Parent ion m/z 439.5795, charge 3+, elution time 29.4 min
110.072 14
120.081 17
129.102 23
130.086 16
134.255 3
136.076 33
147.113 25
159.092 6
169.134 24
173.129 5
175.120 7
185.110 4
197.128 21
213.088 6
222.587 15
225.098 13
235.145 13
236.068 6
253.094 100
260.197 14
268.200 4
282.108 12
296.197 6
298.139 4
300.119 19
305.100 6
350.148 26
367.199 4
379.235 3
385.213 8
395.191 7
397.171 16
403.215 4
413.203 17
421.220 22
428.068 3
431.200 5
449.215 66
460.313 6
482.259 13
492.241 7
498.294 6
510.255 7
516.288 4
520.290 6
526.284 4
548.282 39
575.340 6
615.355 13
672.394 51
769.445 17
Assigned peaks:
  147.113 y1
  260.197 y2
  460.313 y4
  575.340 y5
  672.394 y6
  769.445 y7
  253.094 b2
  350.148 b3
  449.215 b4
  548.282 b5
  129.102 y1-H2O
  130.086 y1-NH3
  431.200 b4-H2O
  225.098 a2
  421.220 a4
  520.290 a5
  169.134 int(PV-CO)
  197.128 int(PV)
  213.088 int(PD)
  282.108 int(PDS-H2O)
  296.197 int(PVV)
  300.119 int(PDS)
  397.171 int(PPDS)
  413.203 int(PDSI)
  510.255 int(PPDSI)
  526.284 int(PDSII)
  110.072 immonium H
ID: DHPVVPPDSIIK
Probability: 99%
Other contenders: none
Calculated monoisotopic mass: 1315.7136 Da
Precursor error: +2.3 ppm
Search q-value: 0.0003
Protein match: Uncharacterized protein (SMACR_06753, A0A8S8ZNJ7)
Observed mass: 1315.717 Da

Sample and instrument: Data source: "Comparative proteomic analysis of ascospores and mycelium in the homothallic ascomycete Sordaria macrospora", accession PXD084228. Source species: Sordaria macrospora. Recorded for this sample: genotype: wild type; medium: SWG medium. The proteins had been digested by trypsin. Tandem mass spectra were obtained on Q Exactive HF by means of HCD fragmentation.